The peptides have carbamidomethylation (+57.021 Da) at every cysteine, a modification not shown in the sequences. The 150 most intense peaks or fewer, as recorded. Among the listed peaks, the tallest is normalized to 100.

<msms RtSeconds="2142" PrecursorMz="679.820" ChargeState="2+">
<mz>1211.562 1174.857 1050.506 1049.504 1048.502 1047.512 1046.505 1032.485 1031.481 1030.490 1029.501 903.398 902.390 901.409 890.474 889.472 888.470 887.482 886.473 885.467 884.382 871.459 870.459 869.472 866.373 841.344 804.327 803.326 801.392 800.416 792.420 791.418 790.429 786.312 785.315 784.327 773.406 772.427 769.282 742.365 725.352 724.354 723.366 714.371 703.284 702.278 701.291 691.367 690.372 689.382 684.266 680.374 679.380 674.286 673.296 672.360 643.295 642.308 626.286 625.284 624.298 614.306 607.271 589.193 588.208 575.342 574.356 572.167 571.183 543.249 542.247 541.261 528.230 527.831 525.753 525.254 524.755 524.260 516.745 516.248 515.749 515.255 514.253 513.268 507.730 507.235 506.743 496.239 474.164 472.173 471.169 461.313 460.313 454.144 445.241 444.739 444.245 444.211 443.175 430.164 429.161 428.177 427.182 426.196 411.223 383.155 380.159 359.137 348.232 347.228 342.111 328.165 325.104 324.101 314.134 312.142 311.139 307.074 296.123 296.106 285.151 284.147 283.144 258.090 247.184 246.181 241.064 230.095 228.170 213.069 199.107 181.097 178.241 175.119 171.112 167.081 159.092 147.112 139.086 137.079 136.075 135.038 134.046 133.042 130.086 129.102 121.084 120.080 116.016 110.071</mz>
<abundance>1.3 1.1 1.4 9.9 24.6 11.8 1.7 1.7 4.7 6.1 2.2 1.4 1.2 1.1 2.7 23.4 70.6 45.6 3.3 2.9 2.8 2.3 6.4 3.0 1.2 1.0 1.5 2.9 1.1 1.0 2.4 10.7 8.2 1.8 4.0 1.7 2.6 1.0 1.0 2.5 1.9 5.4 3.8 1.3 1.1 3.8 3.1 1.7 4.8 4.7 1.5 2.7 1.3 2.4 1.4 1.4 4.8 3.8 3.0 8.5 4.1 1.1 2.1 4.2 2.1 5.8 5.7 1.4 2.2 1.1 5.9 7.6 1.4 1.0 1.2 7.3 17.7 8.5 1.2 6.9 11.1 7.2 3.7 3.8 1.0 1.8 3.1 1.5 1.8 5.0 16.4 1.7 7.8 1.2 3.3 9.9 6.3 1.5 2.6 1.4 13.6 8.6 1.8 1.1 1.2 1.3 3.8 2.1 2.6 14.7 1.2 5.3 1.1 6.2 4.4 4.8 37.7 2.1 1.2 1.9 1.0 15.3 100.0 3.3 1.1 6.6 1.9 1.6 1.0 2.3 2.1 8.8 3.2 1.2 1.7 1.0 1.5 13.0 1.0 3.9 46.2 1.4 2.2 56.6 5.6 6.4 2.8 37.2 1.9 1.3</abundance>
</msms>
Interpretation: FYCPTDN(+0.98)ITVK
Posterior probability: 0.95
Modifications: deamidation on N7
Elemental formula: C61H91N13O20S
Calculated monoisotopic mass: 1357.6224 Da
Share of listed intensity explained: 71%
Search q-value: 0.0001
Measured neutral mass: 1357.625 Da
Identified fragments:
y1: 147.112
y2: 246.181
y3: 347.228
y4: 460.313
y5: 575.342
y6: 690.372
y7: 791.418
y8: 888.470
y8^2+: 444.739
y9: 1048.502
y9^2+: 524.755
y10: 1211.562
b2: 311.139
b3: 471.169
y1-18: 129.102
y1-17: 130.086
y2-18: 228.170
y6-18: 672.360
y7-18: 773.406
y8-18: 870.459
y9-18: 1030.490
y9-18^2+: 515.749
a2: 283.144
a3: 443.175
int(PT-28): 171.112
int(PT-18): 181.097
int(PT): 199.107
int(CP-28): 230.095
int(CP): 258.090
int(YC-28): 296.106
int(PTD-18): 296.123
int(PTD): 314.134
int(YC): 324.101
int(CPT): 359.137
int(PTDN(+0.98)): 429.161
int(CPTD): 474.164
int(PTDN(+0.98)I): 542.247
int(PTDN(+0.98)IT): 643.295
imm. F: 120.080
imm. C(cam): 133.042
imm. Y: 136.075
imm. F isotope: 121.084
imm. C(cam) isotope: 134.046
imm. Y isotope: 137.079
y2 isotope: 247.184
a2 isotope: 284.147
a2 2nd isotope: 285.151
b2 isotope: 312.142
int(YC) isotope: 325.104
y3 isotope: 348.232
int(PTDN(+0.98)) isotope: 430.164
y8^2+ isotope: 445.241
y4 isotope: 461.313
b3 isotope: 472.173
y9-18^2+ isotope: 516.248
y9-18^2+ 2nd isotope: 516.745
y9^2+ isotope: 525.254
y9^2+ 2nd isotope: 525.753
int(PTDN(+0.98)I) isotope: 543.249
y7 isotope: 792.420
y8-18 isotope: 871.459
y8 isotope: 889.472
y8 2nd isotope: 890.474
y9 isotope: 1049.504
y9 2nd isotope: 1050.506

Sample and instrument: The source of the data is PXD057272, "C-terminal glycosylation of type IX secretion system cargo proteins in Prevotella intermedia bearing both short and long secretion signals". Species of origin: Prevotella intermedia ATCC 25611 = DSM 20706. Protein cleavage by trypsin. Which instrument? Orbitrap Fusion Lumos.